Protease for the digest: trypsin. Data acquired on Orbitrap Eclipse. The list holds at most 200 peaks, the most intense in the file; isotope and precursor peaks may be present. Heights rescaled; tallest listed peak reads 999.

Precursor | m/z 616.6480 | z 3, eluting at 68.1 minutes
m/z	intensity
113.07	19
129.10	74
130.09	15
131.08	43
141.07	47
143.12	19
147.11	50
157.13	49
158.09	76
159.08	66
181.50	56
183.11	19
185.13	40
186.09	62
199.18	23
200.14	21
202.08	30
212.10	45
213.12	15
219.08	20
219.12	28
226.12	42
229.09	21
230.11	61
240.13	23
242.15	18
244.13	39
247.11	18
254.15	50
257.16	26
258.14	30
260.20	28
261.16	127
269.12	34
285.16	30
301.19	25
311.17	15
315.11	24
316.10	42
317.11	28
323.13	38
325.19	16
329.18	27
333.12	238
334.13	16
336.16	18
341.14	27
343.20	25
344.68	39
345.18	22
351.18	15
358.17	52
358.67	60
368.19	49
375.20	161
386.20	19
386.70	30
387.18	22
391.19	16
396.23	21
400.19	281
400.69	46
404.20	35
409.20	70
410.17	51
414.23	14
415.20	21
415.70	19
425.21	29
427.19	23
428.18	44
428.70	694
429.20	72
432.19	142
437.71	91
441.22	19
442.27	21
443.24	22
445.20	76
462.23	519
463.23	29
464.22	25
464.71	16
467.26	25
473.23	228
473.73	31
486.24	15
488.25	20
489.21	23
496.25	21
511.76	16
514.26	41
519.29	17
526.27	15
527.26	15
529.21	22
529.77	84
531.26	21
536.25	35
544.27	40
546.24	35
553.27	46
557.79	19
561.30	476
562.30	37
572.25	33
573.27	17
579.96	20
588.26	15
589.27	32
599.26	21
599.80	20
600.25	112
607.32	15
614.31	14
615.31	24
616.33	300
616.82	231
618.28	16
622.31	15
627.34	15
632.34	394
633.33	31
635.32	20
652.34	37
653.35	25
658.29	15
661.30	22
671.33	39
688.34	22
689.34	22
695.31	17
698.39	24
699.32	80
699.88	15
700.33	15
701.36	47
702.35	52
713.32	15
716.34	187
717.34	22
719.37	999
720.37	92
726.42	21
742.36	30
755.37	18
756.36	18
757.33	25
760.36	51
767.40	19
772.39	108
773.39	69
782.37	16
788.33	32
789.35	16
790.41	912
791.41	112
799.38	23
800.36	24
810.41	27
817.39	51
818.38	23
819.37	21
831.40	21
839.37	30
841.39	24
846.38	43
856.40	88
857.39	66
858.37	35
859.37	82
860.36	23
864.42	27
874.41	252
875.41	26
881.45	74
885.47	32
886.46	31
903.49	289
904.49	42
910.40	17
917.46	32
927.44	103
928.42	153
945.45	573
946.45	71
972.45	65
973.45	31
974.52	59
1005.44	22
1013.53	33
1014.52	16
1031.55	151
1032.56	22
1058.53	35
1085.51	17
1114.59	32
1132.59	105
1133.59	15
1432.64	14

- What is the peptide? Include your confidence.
  NAM[Oxidation]VGGAVTGALASAVSNNK, probability 0.99

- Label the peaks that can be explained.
  719.37	y7
790.41	y8
945.45	b11
462.23	y4
561.30	y5
632.34	y6
903.49	y9
874.41	b10
333.12	b3
716.34	b8
375.20	y3
928.42	b11-NH3
1031.55	y11
432.19	b4
261.16	y2
791.41	y8 13C
600.25	b7-NH3
772.39	y8-H2O
1132.59	y12
927.44	b11-H2O
720.37	y7 13C
856.40	b10-H2O
699.32	b8-NH3
158.09	a2
445.20	y4-NH3
881.45	b11-CH4SO
129.10	y1-H2O
946.45	b11 13C
773.39	y8-NH3
857.39	b10-NH3
159.08	int. TG
186.09	b2
230.11	int. TGA
974.52	y10
358.17	y3-NH3
702.35	y7-NH3
817.39	b9
147.11	y1
157.13	int. AL-CO
368.19	b4-CH4SO
141.07	int. TG-H2O
701.36	y7-H2O
553.27	b7-CH4SO
212.10	int. TGA-H2O
131.08	y2^2+
904.49	y9 13C
316.10	b3-NH3
544.27	y5-NH3
185.13	int. AL
244.13	y2-NH3
562.30	y5 13C
652.34	b8-CH4SO
1058.53	b12
404.20	a4
546.24	b6
269.12	b3-CH4SO
1013.53	y11-H2O
1114.59	y12-H2O
885.47	y9-H2O
886.46	y9-NH3
633.33	y6 13C
202.08	int. SN
386.70	y8-H2O^2+
285.16	int. VGGA
258.14	int. VTG
425.21	b5-CH4SO
463.23	y4 13C
219.12	int. M[Oxidation]V-CO
329.18	int. GAVT
810.41	b10-CH4SO
875.41	b10 13C
343.20	int. TGAL
653.35	b8-CH4SO 13C
315.11	b3-H2O
800.36	b9-NH3
489.21	b5
240.13	int. VTG-H2O
799.38	b9-H2O
1032.56	y11 13C
688.34	a8
529.21	b6-NH3
717.34	b8 13C
443.24	y9-H2O^2+
345.18	int. SAVS
415.20	int. VSNN
599.26	b7-H2O
229.09	int. NN
219.08	int. AM[Oxidation]
557.79	y12-H2O^2+
247.11	int. M[Oxidation]V
242.15	int. GAL
334.13	b3 13C
1014.52	y11-NH3
699.88	y16-H2O^2+
351.18	y7-H2O^2+
130.09	y1-NH3

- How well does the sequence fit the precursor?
  We calculate m/z 616.6475, so the error is +0.8 ppm.

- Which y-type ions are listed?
  y1, y2, y3, y4, y5, y6, y7, y8, y9, y10, y11 and y12.